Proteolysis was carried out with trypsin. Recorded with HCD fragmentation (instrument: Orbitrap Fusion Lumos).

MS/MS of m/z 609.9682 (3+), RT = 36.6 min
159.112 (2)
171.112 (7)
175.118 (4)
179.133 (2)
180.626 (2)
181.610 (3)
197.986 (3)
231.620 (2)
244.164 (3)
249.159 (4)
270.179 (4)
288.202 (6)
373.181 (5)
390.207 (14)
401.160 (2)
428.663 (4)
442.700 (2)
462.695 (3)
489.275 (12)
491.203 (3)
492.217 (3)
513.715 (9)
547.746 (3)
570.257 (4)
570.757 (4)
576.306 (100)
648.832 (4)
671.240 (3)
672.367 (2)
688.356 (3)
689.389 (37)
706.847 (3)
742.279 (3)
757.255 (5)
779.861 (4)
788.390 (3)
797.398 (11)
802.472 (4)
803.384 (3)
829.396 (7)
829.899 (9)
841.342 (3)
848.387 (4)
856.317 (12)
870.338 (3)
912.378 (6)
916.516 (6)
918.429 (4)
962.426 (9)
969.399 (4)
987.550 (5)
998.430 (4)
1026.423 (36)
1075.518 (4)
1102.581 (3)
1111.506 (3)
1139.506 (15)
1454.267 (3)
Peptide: AVVM(ox)DH(cam)DANIISVSQR [0.90]
Mods: oxidation on M4 and carbamidomethylation on H6
Formula: C75H126N24O27S
Precursor mass error: -6.4 ppm
Intensity explained: 77%
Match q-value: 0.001
Neutral mass: 1826.883 Da
Stretches of unproven order: A1-V2, M4-D5, S14-Q15
Annotation: 171.112 -> b2 | 175.118 -> y1 | 270.179 -> b3 | 373.181 -> y3-NH3 | 390.207 -> y3 | 489.275 -> y4 | 513.715 -> b9++ | 570.257 -> b10++ | 570.757 -> b10++ isotope | 576.306 -> y5 | 648.832 -> y11++ | 672.367 -> y6-NH3 | 689.389 -> y6 | 779.861 -> y13++ | 797.398 -> y14-CH4SO++ | 802.472 -> y7 | 829.396 -> y14++ | 829.899 -> y14++ isotope | 841.342 -> b7 | 848.387 -> b8-CH4SO | 912.378 -> b8 | 916.516 -> y8 | 962.426 -> b9-CH4SO | 987.550 -> y9 | 998.430 -> a9 | 1026.423 -> b9 | 1102.581 -> y10 | 1111.506 -> a10 | 1139.506 -> b10